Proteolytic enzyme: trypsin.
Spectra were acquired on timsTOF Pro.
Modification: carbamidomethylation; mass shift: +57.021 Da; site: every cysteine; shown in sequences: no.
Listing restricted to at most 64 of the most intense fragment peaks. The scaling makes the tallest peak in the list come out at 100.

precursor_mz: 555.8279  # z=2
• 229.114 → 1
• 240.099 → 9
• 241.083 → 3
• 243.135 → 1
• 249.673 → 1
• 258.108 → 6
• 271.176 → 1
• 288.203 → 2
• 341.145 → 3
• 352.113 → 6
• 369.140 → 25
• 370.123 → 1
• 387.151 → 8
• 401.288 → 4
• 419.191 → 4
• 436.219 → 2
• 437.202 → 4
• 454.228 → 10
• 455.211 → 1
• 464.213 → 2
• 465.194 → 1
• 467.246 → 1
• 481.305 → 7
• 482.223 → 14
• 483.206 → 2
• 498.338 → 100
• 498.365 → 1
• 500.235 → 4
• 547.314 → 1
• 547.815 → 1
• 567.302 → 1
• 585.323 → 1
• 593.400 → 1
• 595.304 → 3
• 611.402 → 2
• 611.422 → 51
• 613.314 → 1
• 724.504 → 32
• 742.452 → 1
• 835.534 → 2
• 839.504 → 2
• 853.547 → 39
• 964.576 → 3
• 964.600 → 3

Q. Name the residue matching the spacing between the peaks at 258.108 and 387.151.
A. The spacing comes out at 129.043. That corresponds to glutamate (E), residue mass 129.043.

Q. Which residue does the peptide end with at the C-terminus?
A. R, arginine.

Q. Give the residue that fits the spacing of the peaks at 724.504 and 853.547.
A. The spacing comes out at 129.043. That corresponds to glutamate (E), residue mass 129.043.

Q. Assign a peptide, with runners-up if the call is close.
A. EQEIIPLIR 99%

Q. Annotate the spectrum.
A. 240.10 is b2-H2O+, 241.08 is b2-NH3+, 243.14 is internal-EI, 249.67 is y4++, 258.11 is b2+, 271.18 is y2-NH3+, 288.20 is y2+, 369.14 is b3-H2O+, 370.12 is b3-NH3+, 387.15 is b3+, 401.29 is y3+, 481.31 is y4-NH3+, 482.22 is b4-H2O+, 483.21 is b4-NH3+, 498.34 is y4+, 500.24 is b4+, 547.31 is prec-NH3++, 547.82 is prec-NH3++ iso1, 585.32 is a5+, 595.30 is b5-H2O+, 611.42 is y5+, 613.31 is b5+, 724.50 is y6+, 835.53 is y7-H2O+, 853.55 is y7+, 964.58 is y8-NH3+